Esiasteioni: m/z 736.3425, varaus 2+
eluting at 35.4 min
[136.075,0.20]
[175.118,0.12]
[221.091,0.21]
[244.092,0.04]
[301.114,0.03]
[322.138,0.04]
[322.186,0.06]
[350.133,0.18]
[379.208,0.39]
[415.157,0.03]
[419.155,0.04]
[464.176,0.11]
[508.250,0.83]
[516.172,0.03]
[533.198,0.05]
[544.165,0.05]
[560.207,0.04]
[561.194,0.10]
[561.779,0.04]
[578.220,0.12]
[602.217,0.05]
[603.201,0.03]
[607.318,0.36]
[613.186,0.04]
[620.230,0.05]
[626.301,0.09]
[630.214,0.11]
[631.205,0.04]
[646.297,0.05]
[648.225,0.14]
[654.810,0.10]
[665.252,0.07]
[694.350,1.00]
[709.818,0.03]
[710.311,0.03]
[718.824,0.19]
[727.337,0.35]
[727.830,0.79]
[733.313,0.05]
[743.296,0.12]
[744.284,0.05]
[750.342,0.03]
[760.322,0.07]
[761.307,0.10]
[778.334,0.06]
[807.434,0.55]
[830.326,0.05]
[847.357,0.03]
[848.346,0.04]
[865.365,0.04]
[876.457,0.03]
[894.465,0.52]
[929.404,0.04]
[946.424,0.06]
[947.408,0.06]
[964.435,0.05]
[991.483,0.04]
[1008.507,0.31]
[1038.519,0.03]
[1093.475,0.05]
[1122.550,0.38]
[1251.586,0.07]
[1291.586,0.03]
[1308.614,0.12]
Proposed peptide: YGENNSLSVEGFR (high, 99%)
Modifications: none; Formula: C63H94N18O23; Calculated monoisotopic mass: 1470.6739 Da; Mass error: -2.4 ppm; Precursor neutral mass: 1470.670 Da; Stretches of unproven order: none
Interpreted peaks: 694.350 y6; 508.250 y4; 727.830 prec-NH3(2+); 807.434 y7; 894.465 y8; 379.208 y3; 1122.550 y10; 607.318 y5; 727.337 prec-H2O(2+); 1008.507 y9; 221.091 b2; 136.075 imm. Y; 350.133 b3; 648.225 b6-NH3; 1308.614 y12; 578.220 b5; 175.118 y1; 464.176 b4; 761.307 b7-NH3; 561.194 b5-NH3; 654.810 y12(2+); 626.301 y11(2+); 1251.586 y11; 665.252 b6; 760.322 b7-H2O; 946.424 b9-H2O; 947.408 b9-NH3; 778.334 b7; 322.186 y2; 964.435 b9; 646.297 y12-NH3(2+); 1093.475 b10; 865.365 b8; 848.346 b8-NH3; 244.092 int EN; 560.207 b5-H2O; 322.138 a3; 561.779 y10(2+); 991.483 y9-NH3; 415.157 int GENN; 301.114 int GEN; 847.357 b8-H2O; 876.457 y8-H2O; 750.342 a7; 1291.586 y12-NH3

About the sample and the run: Sample conditions: run type: standard. The fragmentation method was HCD. Origin: chemical peptide synthesis.